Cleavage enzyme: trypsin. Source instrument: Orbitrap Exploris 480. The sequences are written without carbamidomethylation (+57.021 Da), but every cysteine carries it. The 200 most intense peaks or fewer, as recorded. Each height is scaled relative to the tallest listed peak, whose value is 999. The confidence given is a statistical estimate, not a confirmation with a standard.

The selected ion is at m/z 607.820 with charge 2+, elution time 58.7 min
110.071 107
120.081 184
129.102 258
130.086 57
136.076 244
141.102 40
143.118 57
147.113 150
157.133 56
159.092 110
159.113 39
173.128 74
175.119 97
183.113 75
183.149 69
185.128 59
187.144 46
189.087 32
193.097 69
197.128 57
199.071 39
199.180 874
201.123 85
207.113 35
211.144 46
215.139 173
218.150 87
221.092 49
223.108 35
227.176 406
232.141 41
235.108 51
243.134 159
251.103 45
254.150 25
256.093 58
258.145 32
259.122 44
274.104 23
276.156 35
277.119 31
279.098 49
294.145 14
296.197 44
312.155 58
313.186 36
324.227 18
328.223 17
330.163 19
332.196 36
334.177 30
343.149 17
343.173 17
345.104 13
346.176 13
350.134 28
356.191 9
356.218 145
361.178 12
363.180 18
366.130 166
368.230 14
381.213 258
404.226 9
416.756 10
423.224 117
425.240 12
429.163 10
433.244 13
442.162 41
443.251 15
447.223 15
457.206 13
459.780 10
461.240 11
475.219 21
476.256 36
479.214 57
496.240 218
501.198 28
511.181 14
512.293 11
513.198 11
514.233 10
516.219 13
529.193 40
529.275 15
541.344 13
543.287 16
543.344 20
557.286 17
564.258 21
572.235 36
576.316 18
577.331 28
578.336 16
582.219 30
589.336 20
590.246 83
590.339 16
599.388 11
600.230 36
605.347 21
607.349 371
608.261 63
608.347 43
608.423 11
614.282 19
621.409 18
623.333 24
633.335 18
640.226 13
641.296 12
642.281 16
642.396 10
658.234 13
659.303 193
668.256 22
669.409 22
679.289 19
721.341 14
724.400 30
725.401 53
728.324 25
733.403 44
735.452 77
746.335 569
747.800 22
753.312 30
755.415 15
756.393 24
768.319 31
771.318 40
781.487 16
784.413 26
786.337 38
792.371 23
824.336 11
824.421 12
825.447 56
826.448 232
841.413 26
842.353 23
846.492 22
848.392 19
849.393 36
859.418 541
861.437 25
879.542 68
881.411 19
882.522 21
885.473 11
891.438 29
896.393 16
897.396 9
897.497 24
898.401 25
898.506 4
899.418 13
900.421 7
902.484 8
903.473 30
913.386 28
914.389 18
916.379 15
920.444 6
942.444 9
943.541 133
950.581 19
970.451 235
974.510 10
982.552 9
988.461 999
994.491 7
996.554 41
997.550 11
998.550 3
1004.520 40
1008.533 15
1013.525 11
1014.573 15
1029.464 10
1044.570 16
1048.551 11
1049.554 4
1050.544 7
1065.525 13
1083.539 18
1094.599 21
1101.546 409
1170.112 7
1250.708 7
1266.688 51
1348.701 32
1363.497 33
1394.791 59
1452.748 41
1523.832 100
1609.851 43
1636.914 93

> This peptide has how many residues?
Number of residues: 10.

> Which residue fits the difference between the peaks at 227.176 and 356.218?
Observed difference: 129.042. Matching residue: glutamate (E). Residue mass: 129.043.

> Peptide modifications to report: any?
No reportable modification.

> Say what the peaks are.
147.11 y1 +K | 218.15 y2 +A | 381.21 y3 +Y | 496.24 y4 +D | 659.30 y5 +Y | 746.34 y6 +S | 859.42 y7 +L | 988.46 y8 +E | 1101.55 y9 +L | 227.18 b2 +IL | 356.22 b3 +E | 129.10 y1-H2O | 130.09 y1-NH3 | 201.12 y2-NH3 | 479.21 y4-NH3 | 641.30 y5-H2O | 642.28 y5-NH3 | 728.32 y6-H2O | 841.41 y7-H2O | 970.45 y8-H2O | 1083.54 y9-H2O | 199.18 a2 | 328.22 a3 | 207.11 int YA-CO | 215.14 int LE-CO | 223.11 int SY-CO | 235.11 int YA | 243.13 int LE | 251.10 int SY | 279.10 int YD | 350.13 int DYA | 366.13 int SYD | 442.16 int YDY | 443.25 int LELS | 513.20 int YDYA | 529.19 int SYDY | 136.08 immonium Y

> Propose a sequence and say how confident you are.
ILELSYDYAK
Chance of being right: 0.99

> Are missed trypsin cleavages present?
None.